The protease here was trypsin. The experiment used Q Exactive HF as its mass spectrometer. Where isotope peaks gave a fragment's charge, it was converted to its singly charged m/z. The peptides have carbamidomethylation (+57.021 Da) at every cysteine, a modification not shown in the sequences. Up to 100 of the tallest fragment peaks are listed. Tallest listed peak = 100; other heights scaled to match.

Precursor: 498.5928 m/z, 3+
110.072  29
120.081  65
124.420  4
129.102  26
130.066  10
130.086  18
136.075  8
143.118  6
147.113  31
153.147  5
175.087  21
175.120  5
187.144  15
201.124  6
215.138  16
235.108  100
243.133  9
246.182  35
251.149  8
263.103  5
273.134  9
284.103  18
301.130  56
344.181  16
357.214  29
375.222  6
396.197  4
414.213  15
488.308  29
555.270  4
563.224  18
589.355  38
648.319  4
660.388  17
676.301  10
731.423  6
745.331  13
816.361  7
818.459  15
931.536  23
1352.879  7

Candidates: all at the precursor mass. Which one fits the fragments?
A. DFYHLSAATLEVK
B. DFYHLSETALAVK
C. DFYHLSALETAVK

Which one? A, DFYHLSAATLEVK.

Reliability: 99%
Peak annotations:
y1 +K: 147.113
y2 +V: 246.182
y3 +E: 375.222
y4 +L: 488.308
y5 +T: 589.355
y6 +A: 660.388
y7 +A: 731.423
y8 +S: 818.459
y9 +L: 931.536
b2 +DF: 263.103
b4 +YH: 563.224
b5 +L: 676.301
y1-H2O: 129.102
y1-NH3: 130.086
y3-H2O: 357.214
b6-H2O: 745.331
b7-H2O: 816.361
a2: 235.108
internal-TL-CO: 187.144
internal-LS: 201.124
internal-TL: 215.138
internal-LE: 243.133
internal-HL: 251.149
internal-YH-CO: 273.134
internal-YH: 301.130
internal-TLE: 344.181
internal-YHL: 414.213
immonium H: 110.072
immonium F: 120.081
immonium Y: 136.075